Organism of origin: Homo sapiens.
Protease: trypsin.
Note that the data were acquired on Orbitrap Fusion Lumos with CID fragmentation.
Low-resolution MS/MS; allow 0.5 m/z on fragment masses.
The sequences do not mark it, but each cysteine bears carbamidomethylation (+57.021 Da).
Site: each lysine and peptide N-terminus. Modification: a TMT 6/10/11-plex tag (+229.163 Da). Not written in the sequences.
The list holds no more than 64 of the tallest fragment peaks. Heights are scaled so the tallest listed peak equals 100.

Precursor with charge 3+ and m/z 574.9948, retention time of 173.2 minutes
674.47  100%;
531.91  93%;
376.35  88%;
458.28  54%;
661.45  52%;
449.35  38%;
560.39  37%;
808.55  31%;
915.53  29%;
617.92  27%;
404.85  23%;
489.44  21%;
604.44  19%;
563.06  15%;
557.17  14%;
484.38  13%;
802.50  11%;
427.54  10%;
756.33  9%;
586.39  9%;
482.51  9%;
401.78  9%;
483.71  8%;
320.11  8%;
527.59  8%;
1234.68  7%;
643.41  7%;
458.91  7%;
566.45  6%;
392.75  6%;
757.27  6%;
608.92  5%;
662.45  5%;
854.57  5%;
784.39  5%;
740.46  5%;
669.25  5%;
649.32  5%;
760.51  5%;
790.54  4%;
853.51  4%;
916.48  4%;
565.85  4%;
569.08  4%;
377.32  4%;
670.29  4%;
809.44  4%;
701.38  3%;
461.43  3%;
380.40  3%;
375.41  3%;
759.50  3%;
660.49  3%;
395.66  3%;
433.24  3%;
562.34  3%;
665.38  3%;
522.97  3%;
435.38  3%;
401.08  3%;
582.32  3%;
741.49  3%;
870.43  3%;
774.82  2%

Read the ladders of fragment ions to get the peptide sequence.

With a charge of 3+, the precursor at m/z 574.9948 amounts to 1721.963 Da as a neutral molecule.

Starting from water plus a proton (19.018), the y series reads from the C-terminus:
y1 376.35: +357.33 = K(+229.16)
y2 489.44: +113.09 = L/I
y3 604.44: +115.00 = D
y4 661.45: +57.01 = G
y5 808.55: +147.10 = F
Gap between the last y ion and the whole peptide (MH+): 914.42 = a stretch of undetermined residues

b ladder (N-terminus first), start = proton (1.007):
b 586.39: +585.38 = a stretch of undetermined residues
b 701.38: +114.99 = D
b 802.50: +101.12 = T
b 915.53: +113.03 = L/I
b 1234.68: +319.15 = possibly R + Y (order not shown)
Step from the last b ion to MH+ less water: 470.28 = possibly K(+229.16) + L/I (order not shown)

Combined: (585.38 Da)DTLFGDLK. These steps give only the mass of each gap. Each L may be isoleucine.

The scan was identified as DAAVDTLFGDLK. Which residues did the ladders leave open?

- [TMT6plex]-DAAV: calculated 585.333, observed 585.38
Whole peptide: calculated 1721.961 Da, measured 1721.963.

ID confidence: very high
Ions assigned:
y1: 376.35
y1 isotope: 377.32
b6-H2O^2: 392.75
b6^2: 401.78
y5^2: 404.85
b7-H2O^2: 449.35
b7^2: 458.28
y6^2: 461.43
y2: 489.44
b8^2: 531.91
b9^2: 560.39
b4: 586.39
y3: 604.44
b10-H2O^2: 608.92
b10^2: 617.92
y4-H2O: 643.41
y4: 661.45
y4 isotope: 662.45
b11-H2O^2: 665.38
b11^2: 674.47
b5: 701.38
y5-H2O: 790.54
b6: 802.50
y5: 808.55
y5 isotope: 809.44
b7: 915.53
b7 isotope: 916.48
b10: 1234.68